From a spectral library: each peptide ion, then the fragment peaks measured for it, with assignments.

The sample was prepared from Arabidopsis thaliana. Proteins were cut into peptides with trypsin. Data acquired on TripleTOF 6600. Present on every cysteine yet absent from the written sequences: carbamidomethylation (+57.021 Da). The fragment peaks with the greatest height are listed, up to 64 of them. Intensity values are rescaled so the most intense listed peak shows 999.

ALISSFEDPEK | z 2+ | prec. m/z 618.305
129.101 241 y(1)-H2O
157.131 226 a(2)
157.139 180
173.129 69
185.127 320 b(2)
201.121 78
201.136 54
228.169 139
239.154 41
240.131 41
261.156 36
298.216 59 b(3)
300.157 34
313.301 34
373.193 121
373.211 458 y(3)
385.255 38
457.214 39
488.223 90
488.236 62 y(4)
515.270 52
687.390 32
701.402 51
736.382 45
764.326 94
764.348 158 y(6)
764.369 69
764.385 51
830.442 79
833.347 34
839.382 35
851.363 334
851.384 220 y(7)
852.341 44
929.511 60
938.387 676
938.399 999
938.412 642 y(8)
938.428 347
938.453 144
939.370 45
977.419 49
1000.526 43
1000.563 42
1035.479 37
1051.467 348
1051.486 570 y(9)
1051.514 248
1051.540 50
1052.453 47
1170.753 32
1280.566 39
1310.849 35
1423.632 41
1527.596 39
1577.860 40
1803.822 55
1862.946 42
1891.557 35
2206.784 35
2231.674 37
2242.999 37
2260.471 36
2433.672 61
Confidence: 99%

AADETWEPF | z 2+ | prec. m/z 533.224
115.087 61 a(2)
130.066 46
143.080 63 b(2)
147.065 49
159.091 31 immonium W
166.084 79 y(1)
207.032 66
209.099 21
221.082 164
221.088 64
221.096 32
239.155 22
245.073 26
258.109 33 b(3)
263.137 999 y(2)
263.150 221
281.049 38
288.127 23
288.138 28
293.136 23
295.106 29
316.126 43 internal WE
328.107 18
331.172 35
346.124 34 internal DET
346.130 32
359.153 20
387.159 33
399.146 29
399.165 36
417.162 52 internal ADET
443.168 18
470.182 55 b(5)-H2O
488.187 28
488.199 58 b(5)
514.180 31
528.198 19
561.102 25
599.223 31
617.244 18
643.223 19
646.266 26
656.256 81
656.269 43 b(6)-H2O
661.240 27
661.255 24
674.260 56
714.259 18
714.274 23
732.262 18
732.279 20
759.297 48
785.294 120
803.305 37
803.327 65 b(7)
833.358 18
1055.406 20
1065.474 26
1065.530 19
1145.446 18
1291.588 20
1549.621 30
2121.072 22
2138.665 26
Confidence: 98%